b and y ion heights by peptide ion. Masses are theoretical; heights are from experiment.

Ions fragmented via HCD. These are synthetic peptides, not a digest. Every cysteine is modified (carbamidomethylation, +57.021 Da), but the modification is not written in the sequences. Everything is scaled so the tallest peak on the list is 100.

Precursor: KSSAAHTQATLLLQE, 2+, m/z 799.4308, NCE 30
1322.743 28 <b13>
1209.659 41 <b12>
1096.575 25 <b11>
983.490 6 <b10>
882.443 12 <b9>
811.406 12 <b8>
725.904 41 <b14^2>
661.875 62 <b13^2>
605.333 100 <b12^2>
582.299 12 <b6>
548.791 72 <b11^2>
492.249 31 <b10^2>
445.241 9 <b5>
389.203 12 <y3>
276.119 44 <y2>
148.060 41 <y1>

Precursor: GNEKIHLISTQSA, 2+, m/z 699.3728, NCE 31
1221.659 13 <b11>
1093.600 10 <b10>
992.552 22 <b9>
905.520 100 <b8>
792.436 50 <b7>
679.352 41 <b6>
654.849 16 <b12^2>
611.333 31 <b11^2>
542.293 22 <b5>
496.780 21 <b9^2>
493.225 11 <y5>
453.264 24 <b8^2>
406.193 10 <y4>
305.146 28 <y3>
301.114 11 <b3>
177.087 21 <y2>
172.072 20 <b2>

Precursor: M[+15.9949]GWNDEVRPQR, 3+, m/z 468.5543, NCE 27
628.810 69 <y10^2>
600.299 46 <y9^2>
507.260 100 <y8^2>
450.238 24 <y7^2>
400.230 6 <y3>
392.725 20 <y6^2>
391.143 6 <b3>
328.204 34 <y5^2>
278.669 3 <y4^2>
205.064 8 <b2>
175.119 4 <y1>

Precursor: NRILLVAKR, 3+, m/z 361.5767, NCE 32
709.472 5 <b6>
699.488 2 <y6>
610.404 54 <b5>
586.404 25 <y5>
497.319 97 <b4>
484.840 1 <y8^2>
473.319 86 <y4>
384.235 68 <b3>
374.251 100 <y3>
303.214 18 <y2>
271.151 50 <b2>
237.163 5 <y4^2>
187.629 4 <y3^2>
175.119 84 <y1>

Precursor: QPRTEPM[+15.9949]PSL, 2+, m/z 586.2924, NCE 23
856.398 66 <b7>
709.363 1 <b6>
612.310 10 <b5>
560.275 12 <y5>
522.263 1 <y9^2>
520.745 15 <b9^2>
477.229 2 <b8^2>
463.222 2 <y4>
428.703 7 <b7^2>
316.187 100 <y3>
219.134 2 <y2>

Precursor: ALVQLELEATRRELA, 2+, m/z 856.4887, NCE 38
1300.722 11 <y11>
1187.638 12 <y10>
1058.595 12 <y9>
945.511 5 <y8>
820.970 97 <y14^2>
816.469 17 <y7>
811.965 9 <b14^2>
767.466 4 <b7>
764.428 47 <y13^2>
755.423 25 <b13^2>
745.432 4 <y6>
714.894 17 <y12^2>
690.902 11 <b12^2>
654.382 7 <b6>
650.865 7 <y11^2>
644.384 4 <y5>
594.323 7 <y10^2>
529.801 34 <y9^2>
525.340 12 <b5>
488.283 16 <y4>
473.259 4 <y8^2>
412.255 27 <b4>
408.738 16 <y7^2>
284.197 61 <b3>
185.128 100 <b2>

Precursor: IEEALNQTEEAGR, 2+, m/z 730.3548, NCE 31
1346.618 8 <y12>
1217.576 40 <y11>
1088.533 36 <y10>
1028.490 4 <b9>
1017.496 44 <y9>
904.412 100 <y8>
798.399 3 <b7>
790.369 34 <y7>
670.341 4 <b6>
662.310 46 <y6>
609.291 2 <y11^2>
561.263 19 <y5>
556.298 17 <b5>
544.770 1 <y10^2>
509.252 2 <y9^2>
452.710 2 <y8^2>
443.214 38 <b4>
432.220 18 <y4>
372.177 37 <b3>
303.178 18 <y3>
243.134 73 <b2>
232.140 14 <y2>
175.119 12 <y1>

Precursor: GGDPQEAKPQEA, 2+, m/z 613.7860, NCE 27
1008.474 4 <b10>
997.495 5 <y9>
900.442 4 <y8>
783.363 3 <b8>
772.384 11 <y7>
655.268 12 <b7>
643.341 12 <y6>
584.231 8 <b6>
572.304 9 <y5>
569.262 5 <b11^2>
556.765 6 <y10^2>
499.251 100 <y9^2>
455.188 4 <b5>
450.725 2 <y8^2>
444.209 18 <y4>
327.130 3 <b4>
230.077 5 <b3>
219.098 3 <y2>

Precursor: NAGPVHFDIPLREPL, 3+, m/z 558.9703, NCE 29
1236.674 3 <y10>
1099.615 13 <y9>
952.546 11 <y8>
951.468 5 <b9>
838.384 10 <b8>
837.519 10 <y7>
780.930 24 <y14^2>
745.412 84 <y13^2>
724.435 100 <y6>
723.878 2 <b13^2>
716.901 15 <y12^2>
668.375 1 <y11^2>
627.382 14 <y5>
618.840 30 <y10^2>
576.289 2 <b6>
514.298 8 <y4>
419.696 3 <b8^2>
419.263 1 <y7^2>
362.721 72 <y6^2>
243.109 3 <b3>
229.155 9 <y2>
186.087 35 <b2>
132.102 2 <y1>

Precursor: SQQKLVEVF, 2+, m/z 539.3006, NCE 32
912.515 16 <b8>
862.503 8 <y7>
813.446 85 <b7>
734.445 4 <y6>
684.404 30 <b6>
585.336 33 <b5>
472.251 11 <b4>
407.227 9 <b7^2>
344.156 15 <b3>
265.155 25 <y2>
216.098 28 <b2>
166.086 100 <y1>

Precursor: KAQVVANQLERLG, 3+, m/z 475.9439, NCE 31
900.490 3 <y8>
839.473 9 <b8>
829.453 5 <y7>
715.410 12 <y6>
711.415 8 <b7>
619.354 2 <b11^2>
597.372 28 <b6>
587.351 73 <y5>
526.335 44 <b5>
474.267 100 <y4>
427.266 48 <b4>
420.240 7 <b8^2>
415.230 1 <y7^2>
356.211 9 <b7^2>
345.224 21 <y3>
328.198 12 <b3>
294.179 3 <y5^2>
263.671 9 <b5^2>
200.139 6 <b2>
189.123 3 <y2>

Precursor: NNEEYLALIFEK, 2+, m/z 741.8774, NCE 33
1368.705 2 <y11>
1254.662 29 <y10>
1125.619 49 <y9>
996.576 65 <y8>
947.447 2 <b8>
834.363 2 <b7>
833.513 68 <y7>
720.429 79 <y6>
650.242 5 <b5>
649.392 38 <y5>
563.313 2 <y9^2>
536.308 53 <y4>
487.178 22 <b4>
423.224 100 <y3>
358.136 50 <b3>
276.155 23 <y2>
229.093 92 <b2>
147.113 26 <y1>

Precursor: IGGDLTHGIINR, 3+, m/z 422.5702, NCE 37
923.542 3 <y8>
810.458 32 <y7>
751.373 3 <b8>
709.410 54 <y6>
576.810 5 <y11^2>
572.352 100 <y5>
548.299 1 <y10^2>
515.330 12 <y4>
462.275 1 <y8^2>
405.733 7 <y7^2>
402.246 16 <y3>
355.209 42 <y6^2>
343.161 3 <b4>
289.162 9 <y2>
228.134 3 <b3>
175.119 21 <y1>
171.113 8 <b2>